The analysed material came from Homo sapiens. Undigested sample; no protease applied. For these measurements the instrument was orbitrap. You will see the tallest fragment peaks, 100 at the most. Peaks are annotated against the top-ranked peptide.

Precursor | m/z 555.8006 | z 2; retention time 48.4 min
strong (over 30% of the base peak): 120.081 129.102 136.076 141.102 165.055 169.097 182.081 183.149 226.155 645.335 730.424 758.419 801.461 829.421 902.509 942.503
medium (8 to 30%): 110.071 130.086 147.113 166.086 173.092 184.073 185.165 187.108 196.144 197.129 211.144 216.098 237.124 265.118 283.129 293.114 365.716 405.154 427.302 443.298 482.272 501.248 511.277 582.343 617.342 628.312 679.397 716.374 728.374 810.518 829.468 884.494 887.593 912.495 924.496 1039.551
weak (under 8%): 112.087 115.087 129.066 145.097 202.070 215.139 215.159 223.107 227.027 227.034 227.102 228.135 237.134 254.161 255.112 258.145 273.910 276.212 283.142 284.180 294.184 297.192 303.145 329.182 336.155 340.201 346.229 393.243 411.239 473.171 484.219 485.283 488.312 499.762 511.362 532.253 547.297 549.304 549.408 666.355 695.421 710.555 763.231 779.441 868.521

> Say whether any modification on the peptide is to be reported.
No modification to report.

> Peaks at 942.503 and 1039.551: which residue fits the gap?
That is a gap of 97.048, so it matches proline (P) (residue mass 97.053).

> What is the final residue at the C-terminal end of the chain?
Tyrosine (Y).

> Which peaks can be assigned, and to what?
{"942.503": "y7", "136.076": "imm. Y", "829.421": "y6", "182.081": "y1", "169.097": "b2", "141.102": "a2", "728.374": "y5", "912.495": "b8-NH3", "924.496": "y7-H2O", "511.277": "y8-H2O++", "501.248": "y3", "1039.551": "y8", "547.297": "int(NIRY)", "484.219": "y3-NH3", "112.087": "imm. R-NH3", "695.421": "int(PLTNIR)", "329.182": "int(LTN)", "485.283": "int(TNIR)"}

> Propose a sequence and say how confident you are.
APLTNIRYY [very strong, 99%]